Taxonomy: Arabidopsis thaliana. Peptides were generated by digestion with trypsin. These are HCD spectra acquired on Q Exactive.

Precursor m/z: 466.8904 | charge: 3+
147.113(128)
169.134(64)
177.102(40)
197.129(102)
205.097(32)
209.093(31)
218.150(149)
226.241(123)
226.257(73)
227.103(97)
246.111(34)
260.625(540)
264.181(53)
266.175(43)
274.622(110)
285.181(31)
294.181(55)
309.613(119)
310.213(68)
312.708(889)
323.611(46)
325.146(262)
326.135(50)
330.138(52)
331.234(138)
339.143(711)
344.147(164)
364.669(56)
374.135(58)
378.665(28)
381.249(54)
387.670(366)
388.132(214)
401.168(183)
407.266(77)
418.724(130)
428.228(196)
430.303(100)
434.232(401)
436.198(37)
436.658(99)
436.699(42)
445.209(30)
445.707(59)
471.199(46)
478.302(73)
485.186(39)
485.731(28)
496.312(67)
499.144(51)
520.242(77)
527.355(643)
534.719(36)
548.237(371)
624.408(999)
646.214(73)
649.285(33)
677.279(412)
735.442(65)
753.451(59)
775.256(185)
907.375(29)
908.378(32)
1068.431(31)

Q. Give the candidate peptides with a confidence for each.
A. S[Phospho]HHGFEPPVIAK, confident, 99%

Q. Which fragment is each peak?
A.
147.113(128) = y1
169.134(64) = internal PV-28
177.102(40) = internal GF-28
197.129(102) = internal PV
205.097(32) = internal GF
209.093(31) = internal EP-18
218.150(149) = y2
226.241(123) = ?
226.257(73) = ?
227.103(97) = internal EP
246.111(34) = ?
260.625(540) = ?
264.181(53) = y5^2+
266.175(43) = ?
274.622(110) = b5-98^2+
285.181(31) = ?
294.181(55) = internal PPV
309.613(119) = ?
310.213(68) = internal PVI
312.708(889) = y6^2+
323.611(46) = b5^2+
325.146(262) = ?
326.135(50) = ?
330.138(52) = ?
331.234(138) = y3
339.143(711) = b6-98^2+
344.147(164) = b3-98
364.669(56) = ?
374.135(58) = ?
378.665(28) = ?
381.249(54) = internal PVIA
387.670(366) = b7-98^2+
388.132(214) = b6^2+
401.168(183) = b4-98
407.266(77) = internal PPVI
418.724(130) = ?
428.228(196) = ?
430.303(100) = y4
434.232(401) = parent-98^3+
436.198(37) = b8-98^2+
436.658(99) = b7^2+
436.699(42) = ?
445.209(30) = ?
445.707(59) = ?
471.199(46) = internal HGFE
478.302(73) = internal PPVIA
485.186(39) = b8^2+
485.731(28) = b9-98^2+
496.312(67) = ?
499.144(51) = b4
520.242(77) = ?
527.355(643) = y5
534.719(36) = b9^2+
548.237(371) = b5-98
624.408(999) = y6
646.214(73) = b5
649.285(33) = ?
677.279(412) = b6-98
735.442(65) = y7-18
753.451(59) = y7
775.256(185) = b6
907.375(29) = ?
908.378(32) = ?
1068.431(31) = b9

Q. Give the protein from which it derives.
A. LRR receptor-like serine/threonine-protein kinase IOS1 (IOS1, Q9C8I6), residues 561 to 572 (shared; other genes: 4).

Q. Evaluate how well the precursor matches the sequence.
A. The deviation from the calculated m/z of 466.8904 is 0.0 ppm.

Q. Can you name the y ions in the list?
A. y1, y2, y3, y4, y5, y6 and y7.